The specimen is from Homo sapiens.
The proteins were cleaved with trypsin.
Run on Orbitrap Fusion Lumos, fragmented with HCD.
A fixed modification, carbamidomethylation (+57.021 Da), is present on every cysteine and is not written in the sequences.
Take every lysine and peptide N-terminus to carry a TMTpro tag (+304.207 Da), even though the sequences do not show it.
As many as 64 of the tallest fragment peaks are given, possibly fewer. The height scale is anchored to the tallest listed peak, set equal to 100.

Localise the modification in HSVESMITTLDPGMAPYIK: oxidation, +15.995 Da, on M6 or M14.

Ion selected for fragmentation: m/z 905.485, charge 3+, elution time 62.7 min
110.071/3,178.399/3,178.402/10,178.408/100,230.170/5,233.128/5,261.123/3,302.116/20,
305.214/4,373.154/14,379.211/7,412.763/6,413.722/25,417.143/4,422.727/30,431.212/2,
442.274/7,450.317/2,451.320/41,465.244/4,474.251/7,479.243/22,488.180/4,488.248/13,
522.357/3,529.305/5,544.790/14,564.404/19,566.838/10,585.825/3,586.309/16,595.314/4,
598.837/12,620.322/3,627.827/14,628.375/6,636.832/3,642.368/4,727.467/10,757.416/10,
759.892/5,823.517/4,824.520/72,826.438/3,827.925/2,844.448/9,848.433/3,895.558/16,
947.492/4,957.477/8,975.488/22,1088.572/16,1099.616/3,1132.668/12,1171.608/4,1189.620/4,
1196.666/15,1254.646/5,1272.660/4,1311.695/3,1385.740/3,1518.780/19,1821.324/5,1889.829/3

The modified residue is M14: HSVESMITTLDPGM(+15.99)APYIK. The signal assigned to b6+ at 975.488, b7+ at 1088.572 and b11+ at 1518.780 is compatible with M14 and not with M6.

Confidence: 99%
Peak annotations: 451.320 [y1+], 564.404 [y2+], 727.467 [y3+], 824.520 [y4+], 412.763 [y4++], 895.558 [y5+], 1099.616 [y7+], 1196.666 [y8+], 598.837 [y8++], 1311.695 [y9+], 442.274 [b1+], 529.305 [b2+], 628.375 [b3+], 757.416 [b4+], 379.211 [b4++], 844.448 [b5+], 422.727 [b5++], 975.488 [b6+], 488.248 [b6++], 1088.572 [b7+], 544.790 [b7++], 1189.620 [b8+], 595.314 [b8++], 1518.780 [b11+], 759.892 [b11++], 1132.668 [y8-CH4SO+], 566.838 [y8-CH4SO++], 826.438 [b5-H2O+], 413.722 [b5-H2O++], 957.477 [b6-H2O+], 479.243 [b6-H2O++], 1171.608 [b8-H2O+], 586.309 [b8-H2O++], 1272.660 [b9-H2O+], 636.832 [b9-H2O++], 1385.740 [b10-H2O+], 827.925 [b13-H2O++], 947.492 [a6+], 233.128 [int PY-CO], 261.123 [int PY], 302.116 [int PGM(+15.99)], 373.154 [int PGM(+15.99)A], 417.143 [int DPGM(+15.99)], 431.212 [int TTLD], 110.071 [immonium H], 305.214 [whole tag]